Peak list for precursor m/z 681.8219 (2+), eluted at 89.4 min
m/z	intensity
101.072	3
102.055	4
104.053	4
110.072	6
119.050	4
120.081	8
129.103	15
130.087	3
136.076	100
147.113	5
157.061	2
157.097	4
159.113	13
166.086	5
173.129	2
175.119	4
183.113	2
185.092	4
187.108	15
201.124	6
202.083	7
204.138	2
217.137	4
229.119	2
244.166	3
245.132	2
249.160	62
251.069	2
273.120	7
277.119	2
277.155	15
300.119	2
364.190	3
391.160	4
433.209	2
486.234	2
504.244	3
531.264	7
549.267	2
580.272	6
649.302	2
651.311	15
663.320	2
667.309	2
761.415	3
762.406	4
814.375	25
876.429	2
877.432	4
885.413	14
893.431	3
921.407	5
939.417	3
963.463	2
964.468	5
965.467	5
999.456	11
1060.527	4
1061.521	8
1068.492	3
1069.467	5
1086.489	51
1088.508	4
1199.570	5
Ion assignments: 166.086 = y1; 580.272 = y4; 651.311 = y5; 814.375 = y6; 885.413 = y7; 999.456 = y8; 1086.489 = y9; 1199.570 = y10; 277.155 = b2; 364.190 = b3; 549.267 = b5; 277.119 = y2-18; 1069.467 = y9-17; 249.160 = a2; 173.129 = int LS-28; 183.113 = int LS-18; 201.124 = int LS; 202.083 = int SN; 273.120 = int SNA; 486.234 = int AREE; 102.055 = imm E; 120.081 = imm F; 136.076 = imm Y
Interpretation: YLSNAYAREEF, 0.99
Mods: none
Monoisotopic mass: 1361.6252 Da
Error: +3.0 ppm
Matched intensity: 67%
Bond coverage: 8 of 10
Species: Homo sapiens

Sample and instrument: Derived from Homo sapiens. Sample details: material: colon mucosa biopsy (sigmoid); clinical group: ulcerative colitis (non-inflamed tissue); method: nanoLC C18, Q Exactive Plus, positive DDA, label-free. These are HCD spectra.